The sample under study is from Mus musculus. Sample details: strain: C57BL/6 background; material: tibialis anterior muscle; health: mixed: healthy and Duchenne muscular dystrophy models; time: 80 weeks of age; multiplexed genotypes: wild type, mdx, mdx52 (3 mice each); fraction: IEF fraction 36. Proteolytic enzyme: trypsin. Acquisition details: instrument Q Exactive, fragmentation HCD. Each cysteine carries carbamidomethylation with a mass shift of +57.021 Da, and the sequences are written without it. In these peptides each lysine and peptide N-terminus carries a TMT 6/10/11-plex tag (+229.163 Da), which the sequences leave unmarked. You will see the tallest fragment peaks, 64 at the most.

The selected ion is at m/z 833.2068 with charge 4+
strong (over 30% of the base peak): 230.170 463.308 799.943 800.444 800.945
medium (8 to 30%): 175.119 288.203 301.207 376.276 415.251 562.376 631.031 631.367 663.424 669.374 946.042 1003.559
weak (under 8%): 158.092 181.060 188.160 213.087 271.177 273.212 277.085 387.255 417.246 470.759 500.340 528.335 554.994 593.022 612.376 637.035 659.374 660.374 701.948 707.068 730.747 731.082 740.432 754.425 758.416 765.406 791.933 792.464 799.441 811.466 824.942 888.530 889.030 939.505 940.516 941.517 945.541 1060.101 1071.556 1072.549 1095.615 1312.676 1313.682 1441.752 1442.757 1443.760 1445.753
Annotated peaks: 376.276 y1 +K | 463.308 y2 +S | 562.376 y3 +V | 663.424 y4 +T | 792.464 y5 +E | 939.505 y6 +M(ox) | 701.948 b6^2 | 554.994 b8^3 +ME | 888.530 b9^2 +I | 946.042 b10^2 +D | 631.031 b10^3 | 1003.559 b11^2 +D | 669.374 b11^3 | 1060.101 b12^2 +L | 707.068 b12^3 | 1095.615 b13^2 +A | 730.747 b13^3 | 230.170 tag ion | 631.367 b10^3 13C | 731.082 b13^3 13C | 889.030 b9^2 13C
Best match: EKSELKMEIDDLASNM(ox)ETVSK
Chance of being right: 0.98
Theoretical neutral mass: 3328.7917 Da; Intensity explained: 43%; Cleavages seen: 13 of 20; Source protein: Myosin-4 (Myh4, Q5SX39); Measured neutral mass: 3328.798 Da